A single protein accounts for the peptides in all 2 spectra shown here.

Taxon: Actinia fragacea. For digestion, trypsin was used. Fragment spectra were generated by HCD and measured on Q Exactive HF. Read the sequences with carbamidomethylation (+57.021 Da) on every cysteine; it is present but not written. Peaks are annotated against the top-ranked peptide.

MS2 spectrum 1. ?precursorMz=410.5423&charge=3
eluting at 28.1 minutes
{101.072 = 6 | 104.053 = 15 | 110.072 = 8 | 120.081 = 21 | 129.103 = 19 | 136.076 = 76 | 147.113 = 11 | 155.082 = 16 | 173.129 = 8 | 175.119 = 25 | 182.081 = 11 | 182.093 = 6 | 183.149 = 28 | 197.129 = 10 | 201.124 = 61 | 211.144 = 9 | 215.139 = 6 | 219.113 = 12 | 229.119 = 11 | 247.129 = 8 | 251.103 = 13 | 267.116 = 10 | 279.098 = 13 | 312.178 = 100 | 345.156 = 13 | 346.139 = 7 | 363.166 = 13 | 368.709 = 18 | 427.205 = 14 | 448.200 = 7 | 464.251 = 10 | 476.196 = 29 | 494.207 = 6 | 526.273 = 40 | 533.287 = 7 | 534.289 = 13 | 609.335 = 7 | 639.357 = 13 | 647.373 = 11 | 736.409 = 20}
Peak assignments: 175.119 (y(1)); 312.178 (y(2)); 427.205 (y(3)); 526.273 (y(4)); 639.357 (y(5)); 736.409 (y(6)); 368.709 (y(6) 2+); 363.166 (b(3)); 494.207 (b(4)); 182.093 (b(2)-H2O); 345.156 (b(3)-H2O); 346.139 (b(3)-NH3); 476.196 (b(4)-H2O); 101.072 (a(1)); 183.149 (int. PI-CO); 211.144 (int. PI); 104.053 (Imm-M); 110.072 (Imm-H); 136.076 (Imm-Y)
ID: QAYMPIVDHR - 99%

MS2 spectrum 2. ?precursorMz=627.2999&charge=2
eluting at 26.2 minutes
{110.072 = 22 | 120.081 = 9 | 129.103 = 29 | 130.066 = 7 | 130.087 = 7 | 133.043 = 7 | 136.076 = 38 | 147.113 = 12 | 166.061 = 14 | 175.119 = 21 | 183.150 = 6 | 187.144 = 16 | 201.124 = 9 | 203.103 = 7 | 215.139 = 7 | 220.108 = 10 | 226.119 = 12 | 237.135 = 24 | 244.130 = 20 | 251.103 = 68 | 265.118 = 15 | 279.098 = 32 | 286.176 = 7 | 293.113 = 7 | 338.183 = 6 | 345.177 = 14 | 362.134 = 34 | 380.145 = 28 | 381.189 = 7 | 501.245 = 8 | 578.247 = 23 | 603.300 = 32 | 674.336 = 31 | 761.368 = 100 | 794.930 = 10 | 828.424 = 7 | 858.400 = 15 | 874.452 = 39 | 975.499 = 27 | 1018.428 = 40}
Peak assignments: 175.119 (y(1)); 338.183 (y(2)); 603.300 (y(5)); 674.336 (y(6)); 761.368 (y(7)); 381.189 (y(7) 2+); 874.452 (y(8)); 975.499 (y(9)); 279.098 (b(2)); 380.145 (b(3)); 362.134 (b(3)-H2O); 251.103 (a(2)); 187.144 (int. TL-CO); 201.124 (int. LS); 215.139 (int. TL); 265.118 (int. YT); 110.072 (Imm-H); 136.076 (Imm-Y)
ID: DYTLSAGAHYR - 99%

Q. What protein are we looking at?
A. Elastase-1-like (LOC116297737, A0A6P8I2Y9, Actinia tenebrosa).

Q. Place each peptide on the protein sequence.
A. DYTLSAGAHYR (77-87), QAYMPIVDHR (169-178).

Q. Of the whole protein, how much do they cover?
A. They account for 21 of the protein's 258 residues (8%).